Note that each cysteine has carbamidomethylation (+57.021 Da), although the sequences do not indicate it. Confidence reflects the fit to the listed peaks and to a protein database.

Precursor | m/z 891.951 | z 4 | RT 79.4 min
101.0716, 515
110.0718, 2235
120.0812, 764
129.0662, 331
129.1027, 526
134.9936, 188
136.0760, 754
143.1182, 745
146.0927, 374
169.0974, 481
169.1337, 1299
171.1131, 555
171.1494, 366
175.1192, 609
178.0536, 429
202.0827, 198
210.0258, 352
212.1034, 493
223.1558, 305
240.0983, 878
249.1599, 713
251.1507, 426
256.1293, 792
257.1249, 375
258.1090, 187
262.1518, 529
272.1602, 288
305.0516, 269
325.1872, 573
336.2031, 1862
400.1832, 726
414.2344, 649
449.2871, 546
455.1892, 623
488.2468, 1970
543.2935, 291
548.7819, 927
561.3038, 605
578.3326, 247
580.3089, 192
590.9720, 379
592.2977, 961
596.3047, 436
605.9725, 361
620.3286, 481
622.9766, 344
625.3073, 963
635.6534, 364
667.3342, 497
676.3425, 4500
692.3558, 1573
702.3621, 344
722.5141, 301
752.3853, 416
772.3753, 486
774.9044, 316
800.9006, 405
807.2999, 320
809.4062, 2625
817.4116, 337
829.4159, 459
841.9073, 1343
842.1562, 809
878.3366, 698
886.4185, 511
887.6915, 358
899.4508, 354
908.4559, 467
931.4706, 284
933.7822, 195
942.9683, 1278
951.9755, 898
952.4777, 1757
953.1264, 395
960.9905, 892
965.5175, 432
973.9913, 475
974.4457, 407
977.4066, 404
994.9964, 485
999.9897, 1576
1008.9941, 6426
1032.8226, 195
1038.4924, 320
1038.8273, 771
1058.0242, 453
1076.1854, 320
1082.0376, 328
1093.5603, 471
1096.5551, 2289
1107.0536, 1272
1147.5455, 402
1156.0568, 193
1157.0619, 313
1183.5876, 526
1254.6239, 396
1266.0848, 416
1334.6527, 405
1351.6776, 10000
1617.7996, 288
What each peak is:
175.1192: y1 +R
262.1518: y2 +S
488.2468: y4 +PE
625.3073: y5 +H
772.3753: y6 +F
886.4185: y7 +N
1096.5551: y9 +PI
548.7819: y9 2+
1183.5876: y10 +S
592.2977: y10 2+
1254.6239: y11 +A
1351.6776: y12 +P
676.3425: y12 2+
973.9913: y18 2+
171.1131: b2 +GI
272.1602: b3 +T
414.2344: b5 +AA
561.3038: b6 +F
620.3286: b12 2+
752.3853: b14 2+ +YT
1617.7996: b15 +N
809.4062: b15 2+
908.4559: b17 2+ +PT
605.9725: b17 3+
951.9755: b18 2+ +S
1008.9941: b19 2+ +N
1107.0536: b21 2+ +PV
931.4706: b27 3+
1334.6527: y12-NH3
667.3342: y12-H2O 2+
325.1872: b4-H2O
543.2935: b6-H2O
800.9006: b15-NH3 2+
899.4508: b17-H2O 2+
942.9683: b18-H2O 2+
999.9897: b19-H2O 2+
143.1182: a2
169.0974: int(PA)
202.0827: int(SN)
212.1034: int(NP)
256.1293: int(PAS)
400.1832: int(NPTS)
580.3089: int(PASPIN)
596.3047: int(PTSNPV)
101.0716: imm Q
110.0718: imm H
120.0812: imm F
136.0760: imm Y
952.4777: b18 2+ isotope
What it could be:
1. GITAAFKPTSQHYTNPTSNPVPASPINFHPESR isolated at M+1: very likely, 90%
Theoretical neutral mass: 3562.7593 Da
Backbone bonds with an ion: 20 of 32
Protein: Zinc finger protein 280D (ZNF280D, Q6N043)
Position in protein: 81-113
Taxon: Homo sapiens
Precursor neutral mass: 3563.775 Da (M+1 peak)
Residues whose order the peaks leave open: G1-I2, K7-H12, Y13-T14, P16-T17, P20-V21, P25-I26, P30-E31

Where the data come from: The sample derives from Homo sapiens. The peptides result from digestion with trypsin. Fragmented by HCD.